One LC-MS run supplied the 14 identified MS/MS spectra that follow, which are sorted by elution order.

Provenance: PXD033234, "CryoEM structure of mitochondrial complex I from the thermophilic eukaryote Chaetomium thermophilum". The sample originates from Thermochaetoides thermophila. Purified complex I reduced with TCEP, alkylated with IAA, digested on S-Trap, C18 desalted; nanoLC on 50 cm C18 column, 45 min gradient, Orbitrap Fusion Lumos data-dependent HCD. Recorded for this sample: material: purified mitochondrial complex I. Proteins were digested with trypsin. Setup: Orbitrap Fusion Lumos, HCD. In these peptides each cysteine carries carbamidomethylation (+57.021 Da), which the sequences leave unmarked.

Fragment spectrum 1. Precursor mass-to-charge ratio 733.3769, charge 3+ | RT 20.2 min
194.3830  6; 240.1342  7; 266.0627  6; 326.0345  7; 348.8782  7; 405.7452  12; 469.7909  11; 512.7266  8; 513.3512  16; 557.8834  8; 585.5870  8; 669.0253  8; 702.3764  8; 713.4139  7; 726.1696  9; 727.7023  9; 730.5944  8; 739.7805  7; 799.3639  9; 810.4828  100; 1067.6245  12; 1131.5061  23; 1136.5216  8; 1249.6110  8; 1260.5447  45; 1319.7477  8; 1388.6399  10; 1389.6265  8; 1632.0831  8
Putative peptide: RQQQEESSSAEKPAEKPIR [fairly confident]
Cleavages seen: 5 of 18
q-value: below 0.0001
Taxon: Chaetomium thermophilum
Matched peaks:
* 810.4828 = y7
* 1260.5447 = b11
* 1131.5061 = b10
* 513.3512 = y4
* 1067.6245 = y9
* 405.7452 = y7 2+
* 469.7909 = y8 2+
* 1388.6399 = b12
* 727.7023 = precursor-NH3 3+
* 799.3639 = b6

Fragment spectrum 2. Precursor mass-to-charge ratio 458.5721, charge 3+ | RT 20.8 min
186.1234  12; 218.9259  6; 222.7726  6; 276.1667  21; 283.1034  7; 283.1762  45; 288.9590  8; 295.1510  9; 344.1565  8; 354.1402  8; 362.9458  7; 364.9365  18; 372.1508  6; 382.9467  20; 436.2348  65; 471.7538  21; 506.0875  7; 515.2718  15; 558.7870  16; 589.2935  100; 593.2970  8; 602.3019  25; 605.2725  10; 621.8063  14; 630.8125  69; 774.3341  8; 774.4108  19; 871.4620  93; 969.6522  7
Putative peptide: LGSSSAPGKPSETR [confident]
Cleavages seen: 9 of 13
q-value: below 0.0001
Taxon: Chaetomium thermophilum
Matched peaks:
* 589.2935 = y5
* 871.4620 = y8
* 630.8125 = y13 2+
* 436.2348 = y8 2+
* 283.1762 = PGK internal
* 602.3019 = y12 2+
* 471.7538 = y9 2+
* 276.1667 = y2
* 774.4108 = y7
* 558.7870 = y11 2+
* 515.2718 = y10 2+
* 621.8063 = y13-H2O 2+
* 186.1234 = GK internal
* 295.1510 = y5 2+
* 593.2970 = y12-H2O 2+

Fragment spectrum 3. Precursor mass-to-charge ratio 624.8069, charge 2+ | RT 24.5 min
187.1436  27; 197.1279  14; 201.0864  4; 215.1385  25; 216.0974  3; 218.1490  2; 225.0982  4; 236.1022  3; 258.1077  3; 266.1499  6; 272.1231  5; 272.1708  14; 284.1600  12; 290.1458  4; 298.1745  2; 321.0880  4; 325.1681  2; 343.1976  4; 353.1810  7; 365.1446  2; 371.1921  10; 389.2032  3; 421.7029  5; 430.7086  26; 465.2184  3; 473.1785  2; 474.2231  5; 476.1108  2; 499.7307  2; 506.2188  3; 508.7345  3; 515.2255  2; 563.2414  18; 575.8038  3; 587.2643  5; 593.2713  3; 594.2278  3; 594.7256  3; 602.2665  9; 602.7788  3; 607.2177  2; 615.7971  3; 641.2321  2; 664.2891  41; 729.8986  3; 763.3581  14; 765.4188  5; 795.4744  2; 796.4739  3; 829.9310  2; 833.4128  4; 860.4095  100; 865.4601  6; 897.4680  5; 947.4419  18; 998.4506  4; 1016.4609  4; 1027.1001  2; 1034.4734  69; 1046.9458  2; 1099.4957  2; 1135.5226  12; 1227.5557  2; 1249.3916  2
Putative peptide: LTSSPVTGSEDR [confident]
Cleavages seen: 9 of 11
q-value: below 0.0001
Taxon: Chaetomium thermophilum
Matched peaks:
* 860.4095 = y8
* 1034.4734 = y10
* 664.2891 = y6
* 187.1436 = a2
* 430.7086 = y8 2+
* 215.1385 = b2
* 947.4419 = y9
* 563.2414 = y5
* 763.3581 = y7
* 197.1279 = b2-H2O
* 284.1600 = b3-H2O
* 1135.5226 = y11
* 371.1921 = b4-H2O
* 272.1231 = SSP internal
* 474.2231 = y9 2+
* 421.7029 = y8-H2O 2+
* 1016.4609 = y10-H2O
* 290.1458 = y2
* 465.2184 = y9-H2O 2+
* 506.2188 = y4
* 615.7971 = precursor-H2O 2+
* 389.2032 = b4
* 508.7345 = y10-H2O 2+
* 298.1745 = PVT internal

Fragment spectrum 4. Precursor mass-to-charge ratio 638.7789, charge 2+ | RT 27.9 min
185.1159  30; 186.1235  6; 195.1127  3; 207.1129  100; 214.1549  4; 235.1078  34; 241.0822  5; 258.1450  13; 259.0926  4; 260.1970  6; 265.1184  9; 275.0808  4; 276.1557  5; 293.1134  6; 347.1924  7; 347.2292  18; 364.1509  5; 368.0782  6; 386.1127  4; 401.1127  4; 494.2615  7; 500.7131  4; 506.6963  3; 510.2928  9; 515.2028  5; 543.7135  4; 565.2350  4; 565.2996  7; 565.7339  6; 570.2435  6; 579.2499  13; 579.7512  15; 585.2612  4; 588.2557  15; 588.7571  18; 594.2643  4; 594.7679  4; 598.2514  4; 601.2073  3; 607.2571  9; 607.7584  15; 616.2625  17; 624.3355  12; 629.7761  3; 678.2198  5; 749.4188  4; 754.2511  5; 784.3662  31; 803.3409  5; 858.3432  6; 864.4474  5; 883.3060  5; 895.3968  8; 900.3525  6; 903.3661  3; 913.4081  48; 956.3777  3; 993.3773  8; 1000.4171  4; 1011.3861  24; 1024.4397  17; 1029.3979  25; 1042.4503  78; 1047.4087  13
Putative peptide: AYEECNYSLK [confident]
Cleavages seen: 7 of 9
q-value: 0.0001
Taxon: Chaetomium thermophilum
Matched peaks:
* 207.1129 = a2
* 1042.4503 = y8
* 913.4081 = y7
* 235.1078 = b2
* 784.3662 = y6
* 347.2292 = y3
* 1024.4397 = y8-H2O
* 624.3355 = y5
* 510.2928 = y4
* 265.1184 = YE-CO internal
* 895.3968 = y7-H2O
* 293.1134 = YE internal
* 260.1970 = y2
* 364.1509 = b3
* 241.0822 = EE-H2O internal
* 275.0808 = CN internal
* 259.0926 = EE internal
* 629.7761 = precursor-H2O 2+

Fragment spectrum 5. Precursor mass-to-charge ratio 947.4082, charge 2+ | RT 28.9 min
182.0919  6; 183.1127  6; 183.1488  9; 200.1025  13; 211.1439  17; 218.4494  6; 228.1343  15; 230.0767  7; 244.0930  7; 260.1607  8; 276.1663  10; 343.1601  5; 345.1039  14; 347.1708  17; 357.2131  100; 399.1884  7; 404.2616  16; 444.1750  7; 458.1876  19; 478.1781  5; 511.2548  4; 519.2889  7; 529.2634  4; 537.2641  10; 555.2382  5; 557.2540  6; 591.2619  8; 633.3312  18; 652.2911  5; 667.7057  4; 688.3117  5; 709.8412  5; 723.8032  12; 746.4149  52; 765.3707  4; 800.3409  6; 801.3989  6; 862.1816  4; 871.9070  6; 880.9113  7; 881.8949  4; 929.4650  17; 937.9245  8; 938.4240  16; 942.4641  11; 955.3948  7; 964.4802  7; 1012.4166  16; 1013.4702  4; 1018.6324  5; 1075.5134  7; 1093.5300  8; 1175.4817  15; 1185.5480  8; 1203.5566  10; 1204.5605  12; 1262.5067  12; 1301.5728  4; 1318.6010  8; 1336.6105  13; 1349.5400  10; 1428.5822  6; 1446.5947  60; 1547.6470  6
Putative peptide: QAFTPSSYGSTDDSSSTR [confident]
Cleavages seen: 11 of 17
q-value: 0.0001
Taxon: Chaetomium thermophilum
Matched peaks:
* 1446.5947 = y14
* 347.1708 = b3
* 1012.4166 = y10
* 1175.4817 = y11
* 200.1025 = b2
* 723.8032 = y14 2+
* 1262.5067 = y12
* 1349.5400 = y13
* 537.2641 = y5
* 276.1663 = y2
* 955.3948 = y9
* 1428.5822 = y14-H2O
* 1547.6470 = y15
* 182.0919 = b2-H2O
* 652.2911 = y6

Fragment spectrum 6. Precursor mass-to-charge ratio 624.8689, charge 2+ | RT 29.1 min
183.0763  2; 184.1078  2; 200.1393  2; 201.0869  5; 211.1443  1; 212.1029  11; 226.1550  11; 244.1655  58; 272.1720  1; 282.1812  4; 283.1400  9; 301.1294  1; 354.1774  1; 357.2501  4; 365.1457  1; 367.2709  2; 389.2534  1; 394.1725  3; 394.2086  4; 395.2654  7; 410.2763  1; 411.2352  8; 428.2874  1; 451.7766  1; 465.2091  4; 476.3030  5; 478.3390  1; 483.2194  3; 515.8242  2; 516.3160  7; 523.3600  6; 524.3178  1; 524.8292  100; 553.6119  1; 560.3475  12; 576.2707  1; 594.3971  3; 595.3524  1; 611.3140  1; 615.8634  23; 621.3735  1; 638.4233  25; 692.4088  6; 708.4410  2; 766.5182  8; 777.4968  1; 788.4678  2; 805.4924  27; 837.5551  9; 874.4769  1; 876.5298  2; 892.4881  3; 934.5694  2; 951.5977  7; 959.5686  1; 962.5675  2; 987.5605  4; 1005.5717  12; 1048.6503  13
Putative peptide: EAPNAKPLALPK [confident]
Cleavages seen: 9 of 11
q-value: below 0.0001
Taxon: Chaetomium thermophilum
Matched peaks:
* 524.8292 = y10 2+
* 244.1655 = y2
* 638.4233 = y6
* 615.8634 = precursor-H2O 2+
* 1048.6503 = y10
* 560.3475 = y11 2+
* 1005.5717 = b10
* 212.1029 = PN internal
* 226.1550 = y2-H2O
* 283.1400 = APN internal
* 837.5551 = y8
* 766.5182 = y7
* 411.2352 = PNAK internal
* 951.5977 = y9
* 395.2654 = PLAL internal
* 516.3160 = y10-NH3 2+
* 201.0869 = b2
* 476.3030 = y9 2+
* 987.5605 = b10-H2O
* 465.2091 = b5-H2O
* 357.2501 = y3
* 282.1812 = PLA internal
* 892.4881 = b9
* 394.1725 = b4-H2O
* 483.2194 = b5
* 183.0763 = b2-H2O
* 200.1393 = AK internal
* 184.1078 = PN-CO internal
* 934.5694 = y9-NH3
* 211.1443 = PL internal
* 428.2874 = y4
* 621.3735 = PNAKPL internal
* 410.2763 = y4-H2O
* 354.1774 = APNA internal
* 874.4769 = b9-H2O
* 611.3140 = b6

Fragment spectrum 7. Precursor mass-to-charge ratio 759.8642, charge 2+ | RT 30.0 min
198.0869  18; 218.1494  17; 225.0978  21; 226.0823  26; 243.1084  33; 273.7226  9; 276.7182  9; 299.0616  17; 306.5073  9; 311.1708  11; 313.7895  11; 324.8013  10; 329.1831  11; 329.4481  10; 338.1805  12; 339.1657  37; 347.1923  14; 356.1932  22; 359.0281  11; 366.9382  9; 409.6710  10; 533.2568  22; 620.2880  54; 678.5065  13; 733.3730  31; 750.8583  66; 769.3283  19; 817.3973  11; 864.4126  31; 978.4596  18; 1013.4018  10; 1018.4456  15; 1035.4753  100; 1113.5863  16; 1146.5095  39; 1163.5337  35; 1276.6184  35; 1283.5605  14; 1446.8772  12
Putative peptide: QNLQGNMLSGEEAK [confident]
Cleavages seen: 10 of 13
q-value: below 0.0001
Taxon: Chaetomium thermophilum
Matched peaks:
* 1035.4753 = y10
* 750.8583 = precursor-H2O 2+
* 620.2880 = y6
* 1146.5095 = y11-NH3
* 339.1657 = b3-NH3
* 1276.6184 = y12
* 1163.5337 = y11
* 243.1084 = b2
* 733.3730 = y7
* 864.4126 = y8
* 226.0823 = b2-NH3
* 533.2568 = y5
* 356.1932 = b3
* 225.0978 = b2-H2O
* 769.3283 = b7-NH3
* 978.4596 = y9
* 218.1494 = y2
* 1018.4456 = y10-NH3
* 1283.5605 = b12-H2O
* 347.1923 = y3
* 338.1805 = b3-H2O
* 329.1831 = y3-H2O

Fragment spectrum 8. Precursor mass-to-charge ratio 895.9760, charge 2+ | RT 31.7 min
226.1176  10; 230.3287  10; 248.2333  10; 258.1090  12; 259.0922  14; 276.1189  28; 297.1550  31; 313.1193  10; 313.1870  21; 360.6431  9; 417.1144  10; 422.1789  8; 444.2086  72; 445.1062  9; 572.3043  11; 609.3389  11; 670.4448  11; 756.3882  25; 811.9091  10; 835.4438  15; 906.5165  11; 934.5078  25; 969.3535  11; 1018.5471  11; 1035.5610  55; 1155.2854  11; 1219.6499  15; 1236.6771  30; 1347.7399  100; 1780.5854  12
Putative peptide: YVRPTFAVTPSKPAQE [fairly confident]
Cleavages seen: 6 of 15
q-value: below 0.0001
Taxon: Chaetomium thermophilum
Matched peaks:
* 1347.7399 = b12
* 444.2086 = y4
* 1035.5610 = b9
* 297.1550 = PAQ internal
* 276.1189 = y2
* 756.3882 = y7
* 934.5078 = b8
* 313.1870 = PSK internal
* 835.4438 = b7
* 1219.6499 = b11
* 259.0922 = y2-NH3
* 258.1090 = y2-H2O
* 906.5165 = a8
* 572.3043 = y5
* 609.3389 = PSKPAQ internal

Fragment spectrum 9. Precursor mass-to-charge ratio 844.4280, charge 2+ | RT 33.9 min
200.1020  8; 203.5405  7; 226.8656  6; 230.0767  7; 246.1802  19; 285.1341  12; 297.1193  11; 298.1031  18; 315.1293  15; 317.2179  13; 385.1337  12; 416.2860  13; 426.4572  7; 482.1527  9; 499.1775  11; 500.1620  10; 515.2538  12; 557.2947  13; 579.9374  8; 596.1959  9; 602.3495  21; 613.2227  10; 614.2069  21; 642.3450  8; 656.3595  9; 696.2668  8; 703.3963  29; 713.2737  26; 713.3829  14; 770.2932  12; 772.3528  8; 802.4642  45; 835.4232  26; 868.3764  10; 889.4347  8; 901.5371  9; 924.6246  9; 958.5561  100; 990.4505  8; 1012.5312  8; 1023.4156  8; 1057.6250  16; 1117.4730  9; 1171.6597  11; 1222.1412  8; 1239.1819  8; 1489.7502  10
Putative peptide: QADSDNVGVVTGEVAVK [confident]
Cleavages seen: 12 of 16
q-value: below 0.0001
Taxon: Chaetomium thermophilum
Matched peaks:
* 958.5561 = y10
* 802.4642 = y8
* 703.3963 = y7
* 713.2737 = b7-NH3
* 835.4232 = precursor-H2O 2+
* 602.3495 = y6
* 614.2069 = b6-NH3
* 246.1802 = y2
* 298.1031 = b3-NH3
* 1057.6250 = y11
* 315.1293 = b3
* 416.2860 = y4
* 317.2179 = y3
* 770.2932 = b8-NH3
* 385.1337 = b4-NH3
* 499.1775 = b5-H2O
* 297.1193 = b3-H2O
* 1171.6597 = y12
* 500.1620 = b5-NH3
* 868.3764 = b9-H2O
* 613.2227 = b6-H2O
* 901.5371 = y9
* 200.1020 = b2
* 230.0767 = DN internal

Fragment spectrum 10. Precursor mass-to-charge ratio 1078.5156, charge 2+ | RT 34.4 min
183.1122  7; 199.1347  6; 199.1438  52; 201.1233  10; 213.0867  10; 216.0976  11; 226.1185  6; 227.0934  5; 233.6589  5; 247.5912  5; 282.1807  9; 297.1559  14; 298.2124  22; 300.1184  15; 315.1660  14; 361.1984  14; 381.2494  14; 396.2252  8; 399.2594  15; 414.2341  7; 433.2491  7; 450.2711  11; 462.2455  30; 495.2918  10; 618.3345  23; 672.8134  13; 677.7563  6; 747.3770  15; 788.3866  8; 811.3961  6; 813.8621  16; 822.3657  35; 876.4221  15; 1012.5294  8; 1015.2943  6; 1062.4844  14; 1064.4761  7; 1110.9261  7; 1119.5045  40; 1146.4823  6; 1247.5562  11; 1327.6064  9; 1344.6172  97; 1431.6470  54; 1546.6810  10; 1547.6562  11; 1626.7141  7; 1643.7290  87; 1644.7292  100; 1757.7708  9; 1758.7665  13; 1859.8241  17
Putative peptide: VVVTNPDSPQGGEEEGVTWR [confident]
Cleavages seen: 15 of 19
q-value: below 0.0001
Taxon: Chaetomium thermophilum
Matched peaks:
* 1644.7292 = y15 M+1
* 1344.6172 = y12
* 1643.7290 = y15
* 1431.6470 = y13
* 199.1438 = b2
* 1119.5045 = y10
* 822.3657 = y15 2+
* 462.2455 = y3
* 618.3345 = y5
* 298.2124 = b3
* 813.8621 = y15-NH3 2+
* 399.2594 = b4
* 747.3770 = y6
* 876.4221 = y7
* 300.1184 = PDS internal
* 361.1984 = y2
* 315.1660 = VTN internal
* 381.2494 = b4-H2O
* 297.1559 = VTN-H2O internal
* 1062.4844 = y9
* 672.8134 = y12 2+
* 1758.7665 = y16 M+1
* 216.0976 = TN internal
* 1247.5562 = y11
* 213.0867 = PD internal
* 495.2918 = b5-H2O
* 1546.6810 = y14
* 201.1233 = VT internal
* 1757.7708 = y16
* 183.1122 = VT-H2O internal
* 414.2341 = VVTN internal
* 1626.7141 = y15-NH3
* 226.1185 = PQ internal

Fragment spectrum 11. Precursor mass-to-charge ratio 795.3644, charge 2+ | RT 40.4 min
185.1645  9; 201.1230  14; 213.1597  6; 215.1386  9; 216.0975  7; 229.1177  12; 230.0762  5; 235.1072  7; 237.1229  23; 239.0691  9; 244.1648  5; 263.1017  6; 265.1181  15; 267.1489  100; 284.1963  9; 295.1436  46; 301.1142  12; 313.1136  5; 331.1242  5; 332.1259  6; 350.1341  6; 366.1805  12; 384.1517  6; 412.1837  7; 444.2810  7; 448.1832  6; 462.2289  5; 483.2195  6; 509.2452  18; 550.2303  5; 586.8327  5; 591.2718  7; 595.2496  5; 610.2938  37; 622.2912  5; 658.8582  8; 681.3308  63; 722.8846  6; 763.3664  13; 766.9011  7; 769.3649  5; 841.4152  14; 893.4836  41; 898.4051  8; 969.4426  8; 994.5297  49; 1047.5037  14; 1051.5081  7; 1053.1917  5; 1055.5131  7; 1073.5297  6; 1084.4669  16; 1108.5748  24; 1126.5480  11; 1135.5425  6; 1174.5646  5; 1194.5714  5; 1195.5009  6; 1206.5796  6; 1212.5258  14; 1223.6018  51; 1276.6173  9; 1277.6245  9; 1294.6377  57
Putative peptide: TYIQDAEFFDANR [fairly confident]
Cleavages seen: 7 of 12
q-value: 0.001
Taxon: Chaetomium thermophilum
Matched peaks:
* 237.1229 = a2
* 1084.4669 = y9
* 265.1181 = b2
* 1212.5258 = y10
* 969.4426 = y8
* 898.4051 = y7
* 1195.5009 = y10-NH3
* 622.2912 = y5
* 769.3649 = y6

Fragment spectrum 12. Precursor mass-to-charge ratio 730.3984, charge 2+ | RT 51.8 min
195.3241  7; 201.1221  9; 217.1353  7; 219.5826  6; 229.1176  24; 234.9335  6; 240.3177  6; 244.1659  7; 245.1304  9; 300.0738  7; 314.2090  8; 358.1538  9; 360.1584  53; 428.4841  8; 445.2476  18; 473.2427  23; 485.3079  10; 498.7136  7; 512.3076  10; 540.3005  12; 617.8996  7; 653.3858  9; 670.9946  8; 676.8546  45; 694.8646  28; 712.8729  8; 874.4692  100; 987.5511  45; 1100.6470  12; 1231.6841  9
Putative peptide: IDMILPESLIMGK [fairly confident]
Cleavages seen: 4 of 12
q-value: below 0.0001
Taxon: Chaetomium thermophilum
Matched peaks:
* 874.4692 = y8
* 360.1584 = b3
* 987.5511 = y9
* 229.1176 = b2
* 473.2427 = b4
* 445.2476 = a4
* 1100.6470 = y10
* 540.3005 = PESLI internal
* 1231.6841 = y11
* 201.1221 = a2
* 245.1304 = MI internal
* 314.2090 = SLI internal
* 217.1353 = MI-CO internal

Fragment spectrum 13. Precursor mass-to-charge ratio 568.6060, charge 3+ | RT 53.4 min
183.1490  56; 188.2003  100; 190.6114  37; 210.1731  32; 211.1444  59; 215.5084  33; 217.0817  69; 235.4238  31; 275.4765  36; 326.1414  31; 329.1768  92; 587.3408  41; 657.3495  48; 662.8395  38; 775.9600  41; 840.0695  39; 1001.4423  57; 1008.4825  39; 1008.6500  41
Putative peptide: TDYPLIDNDPHFTR [fairly confident]
Cleavages seen: 4 of 13
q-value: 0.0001
Taxon: Chaetomium thermophilum
Matched peaks:
* 329.1768 = y5 2+
* 217.0817 = b2
* 1001.4423 = y8
* 657.3495 = y5
* 662.8395 = y11 2+

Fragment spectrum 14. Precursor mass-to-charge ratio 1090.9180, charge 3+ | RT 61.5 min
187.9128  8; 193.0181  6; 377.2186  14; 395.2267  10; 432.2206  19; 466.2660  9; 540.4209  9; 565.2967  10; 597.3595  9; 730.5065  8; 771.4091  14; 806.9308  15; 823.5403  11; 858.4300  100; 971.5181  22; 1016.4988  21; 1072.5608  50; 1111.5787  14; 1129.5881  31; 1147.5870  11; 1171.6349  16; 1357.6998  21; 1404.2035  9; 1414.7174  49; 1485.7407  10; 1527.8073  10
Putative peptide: QGADILYTATIPLTTAILGGEVTIPTLDGEAR [fairly confident]
Cleavages seen: 9 of 31
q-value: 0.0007
Taxon: Chaetomium thermophilum
Matched peaks:
* 858.4300 = y8
* 1072.5608 = y10
* 1414.7174 = y14
* 1129.5881 = b11-H2O
* 971.5181 = y9
* 1357.6998 = y13
* 1016.4988 = b10-H2O
* 432.2206 = y4
* 1171.6349 = y11
* 1147.5870 = b11
* 1527.8073 = y15
* 597.3595 = PLTTAI internal